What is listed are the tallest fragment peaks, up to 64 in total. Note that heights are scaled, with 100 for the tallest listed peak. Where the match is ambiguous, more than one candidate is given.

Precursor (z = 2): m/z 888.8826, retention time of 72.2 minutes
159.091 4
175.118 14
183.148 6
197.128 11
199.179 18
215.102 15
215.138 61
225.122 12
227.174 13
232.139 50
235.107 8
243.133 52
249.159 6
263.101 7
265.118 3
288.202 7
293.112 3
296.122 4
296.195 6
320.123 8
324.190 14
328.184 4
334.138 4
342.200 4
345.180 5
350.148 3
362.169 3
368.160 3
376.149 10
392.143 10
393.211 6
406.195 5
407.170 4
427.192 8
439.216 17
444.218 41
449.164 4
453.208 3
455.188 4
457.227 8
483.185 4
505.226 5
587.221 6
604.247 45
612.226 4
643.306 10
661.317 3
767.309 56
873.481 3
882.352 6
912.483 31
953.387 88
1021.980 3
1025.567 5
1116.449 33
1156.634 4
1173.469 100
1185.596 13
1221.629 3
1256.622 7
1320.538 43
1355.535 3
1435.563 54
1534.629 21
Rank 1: ELVDFGYWYC[+57.0215]PDGR
Estimated confidence: secure
Mods: carbamidomethylation on C10
Chemical formula: C82H109N19O24S
Calculated mass: 1775.7614 Da
Precursor error: -6.0 ppm
Explained intensity: 79%
Bond coverage: 11 of 13
Neutral mass: 1775.751 Da
Fragment ions:
m/z 1173.47: y9
m/z 953.39: y7
m/z 215.14: a2
m/z 767.31: y6
m/z 1435.56: y11
m/z 243.13: b2
m/z 232.14: y2
m/z 604.25: y5
m/z 1320.54: y10
m/z 444.22: y4
m/z 1116.45: y8
m/z 1534.63: y12
m/z 439.22: b4-H2O
m/z 215.10: int(VD)
m/z 175.12: y1
m/z 324.19: b3-H2O
m/z 225.12: b2-H2O
m/z 643.31: b6-H2O
m/z 457.23: b4
m/z 320.12: int(DFG)
m/z 427.19: y4-NH3
m/z 235.11: int(DF-CO)
m/z 263.10: int(DF)
m/z 587.22: y5-NH3
m/z 328.18: int(LVD)
m/z 342.20: b3
m/z 407.17: int(GYW)
m/z 483.19: int(DFGY)
m/z 159.09: imm(W)
m/z 350.15: int(YW)
m/z 362.17: int(VDF)
m/z 661.32: b6
m/z 368.16: int(FGY)

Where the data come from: Proteolysis: trypsin. Mass spectrometer: Orbitrap Fusion Lumos. Fragmentation method: HCD.